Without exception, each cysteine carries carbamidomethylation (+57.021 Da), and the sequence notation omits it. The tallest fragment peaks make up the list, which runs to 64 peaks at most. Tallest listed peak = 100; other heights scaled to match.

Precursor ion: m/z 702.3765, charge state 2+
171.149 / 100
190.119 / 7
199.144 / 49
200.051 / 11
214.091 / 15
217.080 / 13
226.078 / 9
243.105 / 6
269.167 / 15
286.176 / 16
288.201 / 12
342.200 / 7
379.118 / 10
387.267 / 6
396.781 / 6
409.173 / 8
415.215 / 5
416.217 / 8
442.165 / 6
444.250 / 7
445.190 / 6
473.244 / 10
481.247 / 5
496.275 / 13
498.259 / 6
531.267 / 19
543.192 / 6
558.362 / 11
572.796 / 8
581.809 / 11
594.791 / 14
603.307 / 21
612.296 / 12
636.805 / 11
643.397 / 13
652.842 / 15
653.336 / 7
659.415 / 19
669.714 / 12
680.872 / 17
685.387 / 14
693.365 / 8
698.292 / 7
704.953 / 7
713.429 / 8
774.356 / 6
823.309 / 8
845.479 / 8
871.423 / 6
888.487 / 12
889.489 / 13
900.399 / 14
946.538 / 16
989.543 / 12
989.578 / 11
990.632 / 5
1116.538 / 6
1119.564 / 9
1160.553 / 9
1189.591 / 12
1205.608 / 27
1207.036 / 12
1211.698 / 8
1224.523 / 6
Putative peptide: VVSETNDTK(carb)VLR [80%]
Explained peaks:
m/z 171.149: a2+
m/z 199.144: b2+
m/z 1205.608: y10+
m/z 603.307: y10++
m/z 659.415: y5+
m/z 286.176: b3+
m/z 652.842: y11++
m/z 594.791: y10-NH3++
m/z 889.489: y7+ isotope
m/z 217.080: int SE
m/z 888.487: y7+
m/z 612.296: b6-H2O+
m/z 288.201: y2+
m/z 989.543: y8+
m/z 558.362: y4+
m/z 693.365: precursor-H2O++
m/z 1116.538: b10+
m/z 498.259: b5-H2O+
m/z 387.267: y3+
m/z 415.215: b4+

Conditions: The biological material was derived from Homo sapiens. Recorded for this sample: strain: HepaRG; material: differentiated HepaRG cells. The proteins were cleaved with trypsin. Mass spectrometer: 6550 iFunnel Q-TOF LC/MS.